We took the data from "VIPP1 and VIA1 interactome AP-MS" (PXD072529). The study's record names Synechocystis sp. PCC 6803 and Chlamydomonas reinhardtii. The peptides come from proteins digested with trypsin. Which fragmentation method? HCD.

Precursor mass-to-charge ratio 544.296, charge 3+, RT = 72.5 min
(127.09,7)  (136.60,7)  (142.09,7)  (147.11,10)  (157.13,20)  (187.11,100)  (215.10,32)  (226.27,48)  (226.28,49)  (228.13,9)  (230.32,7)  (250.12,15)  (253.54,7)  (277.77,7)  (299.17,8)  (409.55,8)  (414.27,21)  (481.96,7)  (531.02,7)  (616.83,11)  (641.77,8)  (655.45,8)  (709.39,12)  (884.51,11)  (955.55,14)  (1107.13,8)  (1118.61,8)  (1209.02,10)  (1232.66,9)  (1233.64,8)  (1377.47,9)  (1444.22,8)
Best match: DVAINYANDKLPGLK - 99%
PTMs: none | Molecular formula: C73H119N19O23 | Monoisotopic mass: 1629.8726 Da | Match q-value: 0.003 | Source protein: Uncharacterized protein (CHLRE_17g707900v5, A8IR98) | Protein's organism: Chlamydomonas reinhardtii | Order not fixed by the main ion series: D1-V2, A3-I4, N5-Y6, N8-D9, K10-L11, P12-L14
Labelled peaks: y1 at 147.11; y4 at 414.27; y6 at 655.45; y8 at 884.51; y9 at 955.55; y11 at 1232.66; y11 2+ at 616.83; b2 at 215.10; a2 at 187.11; int(IN) at 228.13; int(AIN) at 299.17